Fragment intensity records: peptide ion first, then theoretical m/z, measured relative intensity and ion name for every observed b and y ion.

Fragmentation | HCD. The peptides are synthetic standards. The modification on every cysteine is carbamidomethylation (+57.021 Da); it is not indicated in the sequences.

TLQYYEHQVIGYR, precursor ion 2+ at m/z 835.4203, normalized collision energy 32
175.119 -> 20 y1
215.139 -> 36 b2
338.182 -> 6 y2
343.198 -> 49 b3
395.204 -> 43 y3
436.741 -> 19 y7²⁺
501.262 -> 4 y8²⁺
506.261 -> 14 b4
508.288 -> 36 y4
582.793 -> 12 y9²⁺
607.356 -> 34 y5
664.325 -> 27 y10²⁺
669.324 -> 4 b5
728.354 -> 24 y11²⁺
735.415 -> 52 y6
784.896 -> 9 y12²⁺
798.367 -> 2 b6
872.474 -> 92 y7
935.426 -> 7 b7
1001.516 -> 73 y8
1063.484 -> 11 b8
1162.553 -> 9 b9
1164.580 -> 100 y9
1275.637 -> 5 b10
1327.643 -> 83 y10
1332.658 -> 1 b11
1455.702 -> 31 y11

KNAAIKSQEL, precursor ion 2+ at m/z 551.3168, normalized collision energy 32
132.102 -> 19 y1
261.145 -> 13 y2
314.182 -> 11 b3
357.219 -> 13 b7²⁺
385.219 -> 26 b4
485.769 -> 30 b9²⁺
498.303 -> 69 b5
604.330 -> 98 y5
626.398 -> 13 b6
717.414 -> 46 y6
788.451 -> 36 y7
841.489 -> 13 b8
859.488 -> 64 y8
973.531 -> 100 y9

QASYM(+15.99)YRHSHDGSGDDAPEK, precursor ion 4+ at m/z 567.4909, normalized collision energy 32
147.113 -> 29 y1
187.108 -> 10 y3²⁺
200.103 -> 5 b2
276.155 -> 13 y2
373.208 -> 100 y3
444.245 -> 54 y4
557.577 -> 12 y15³⁺
559.272 -> 41 y5
564.234 -> 12 y11²⁺
597.234 -> 15 b5
606.588 -> 8 y16³⁺
607.750 -> 6 y12²⁺
660.943 -> 18 y17³⁺
674.299 -> 10 y6
689.954 -> 61 y18³⁺
713.633 -> 28 y19³⁺
731.321 -> 24 y7
760.297 -> 9 b6
818.353 -> 17 y8
875.374 -> 27 y9
990.401 -> 15 y10

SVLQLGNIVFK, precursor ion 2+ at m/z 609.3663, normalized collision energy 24
147.113 -> 9 y1
187.108 -> 46 b2
294.181 -> 19 y2
300.192 -> 27 b3
393.250 -> 12 y3
428.250 -> 25 b4
459.774 -> 10 y8²⁺
506.334 -> 3 y4
516.316 -> 77 y9²⁺
541.334 -> 20 b5
565.850 -> 2 y10²⁺
598.356 -> 3 b6
620.377 -> 8 y5
677.398 -> 96 y6
790.482 -> 100 y7
825.483 -> 5 b8
918.541 -> 55 y8
924.551 -> 4 b9
1031.625 -> 50 y9
1071.620 -> 3 b10

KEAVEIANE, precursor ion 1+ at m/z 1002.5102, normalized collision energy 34
148.060 -> 3 y1
258.145 -> 49 b2
262.103 -> 18 y2
329.182 -> 49 b3
333.140 -> 12 y3
428.250 -> 55 b4
446.225 -> 5 y4
557.293 -> 100 b5
575.267 -> 4 y5
670.377 -> 89 b6
674.336 -> 2 y6
741.414 -> 56 b7
855.457 -> 15 b8

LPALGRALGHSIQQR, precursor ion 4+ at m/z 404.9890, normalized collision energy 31
175.119 -> 21 y1
211.144 -> 3 b2
282.181 -> 3 b3
303.178 -> 10 y2
384.709 -> 9 y6²⁺
389.223 -> 3 y10³⁺
413.220 -> 8 y7²⁺
431.236 -> 49 y3
445.925 -> 19 y12³⁺
469.604 -> 56 y13³⁺
501.955 -> 57 y14³⁺
544.320 -> 26 y4
611.842 -> 34 y11²⁺
631.352 -> 75 y5
668.384 -> 72 y12²⁺
703.902 -> 100 y13²⁺

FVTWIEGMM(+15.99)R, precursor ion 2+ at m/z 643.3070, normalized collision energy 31
175.119 -> 12 y1
247.144 -> 50 b2
348.192 -> 28 b3
510.216 -> 34 y4
520.239 -> 3 y8²⁺
639.259 -> 76 y5
752.343 -> 100 y6
938.422 -> 41 y7
1039.470 -> 66 y8
1138.538 -> 5 y9

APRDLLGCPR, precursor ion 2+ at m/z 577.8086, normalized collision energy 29
175.119 -> 32 y1
272.172 -> 26 y2
440.225 -> 30 b4
489.224 -> 85 y4
542.290 -> 20 y9²⁺
666.393 -> 24 b6
715.392 -> 56 y6
830.419 -> 100 y7
883.445 -> 77 b8

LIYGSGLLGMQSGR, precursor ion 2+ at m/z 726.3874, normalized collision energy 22
227.175 -> 30 b2
232.140 -> 3 y2
319.172 -> 5 y3
390.239 -> 6 b3
447.231 -> 7 y4
534.292 -> 5 b5
578.271 -> 6 y5
591.314 -> 10 b6
613.303 -> 100 y12²⁺
635.293 -> 54 y6
669.845 -> 7 y13²⁺
704.398 -> 15 b7
748.377 -> 30 y7
817.482 -> 13 b8
861.461 -> 7 y8
918.483 -> 21 y9
1005.515 -> 14 y10
1062.536 -> 30 y11
1133.602 -> 2 b11
1225.599 -> 46 y12

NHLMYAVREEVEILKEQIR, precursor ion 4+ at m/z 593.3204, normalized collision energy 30
175.119 -> 16 y1
252.109 -> 72 b2
337.203 -> 21 y5²⁺
365.193 -> 21 b3
393.745 -> 20 y6²⁺
416.262 -> 18 y3
450.287 -> 17 y7²⁺
496.234 -> 4 b4
545.304 -> 66 y4
564.343 -> 2 y9²⁺
622.298 -> 13 b10²⁺
625.683 -> 4 y15³⁺
669.363 -> 53 y16³⁺
671.832 -> 11 b11²⁺
673.399 -> 65 y5
693.385 -> 3 y11²⁺
707.057 -> 100 y17³⁺
736.354 -> 73 b12²⁺
786.483 -> 26 y6
792.896 -> 19 b13²⁺
849.438 -> 7 b14²⁺
856.489 -> 3 y14²⁺
938.020 -> 15 y15²⁺

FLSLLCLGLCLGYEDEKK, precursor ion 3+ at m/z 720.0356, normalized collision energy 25
147.113 -> 4 y1
261.160 -> 23 b2
275.208 -> 2 y2
348.192 -> 6 b3
656.316 -> 7 y11²⁺
712.858 -> 3 y12²⁺
792.873 -> 22 y13²⁺
849.415 -> 28 y14²⁺
868.405 -> 7 y7
905.958 -> 10 y15²⁺
949.474 -> 100 y16²⁺
981.489 -> 3 y8
1006.016 -> 5 y17²⁺
1311.625 -> 3 y11

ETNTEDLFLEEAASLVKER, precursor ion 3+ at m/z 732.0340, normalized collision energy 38
175.119 -> 45 y1
231.098 -> 32 b2
266.166 -> 1 y4²⁺
304.162 -> 18 y2
322.708 -> 4 y5²⁺
345.140 -> 6 b3
366.224 -> 11 y6²⁺
401.743 -> 7 y7²⁺
432.257 -> 49 y3
437.261 -> 11 y8²⁺
446.188 -> 2 b4
501.783 -> 10 y9²⁺
531.325 -> 48 y4
566.304 -> 14 y10²⁺
622.846 -> 17 y11²⁺
644.409 -> 33 y5
696.380 -> 15 y12²⁺
731.441 -> 94 y6
752.922 -> 4 y13²⁺
802.478 -> 92 y7
803.342 -> 2 b7
810.436 -> 7 y14²⁺
873.515 -> 94 y8
874.957 -> 1 y15²⁺
1002.558 -> 88 y9
1131.600 -> 100 y10
1244.684 -> 56 y11
1391.753 -> 21 y12
1504.837 -> 1 y13

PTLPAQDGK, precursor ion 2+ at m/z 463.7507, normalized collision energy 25
147.113 -> 11 y1
199.108 -> 32 b2
204.134 -> 24 y2
308.158 -> 5 y6²⁺
312.192 -> 13 b3
364.701 -> 7 y7²⁺
615.310 -> 100 y6
728.394 -> 38 y7
829.441 -> 26 y8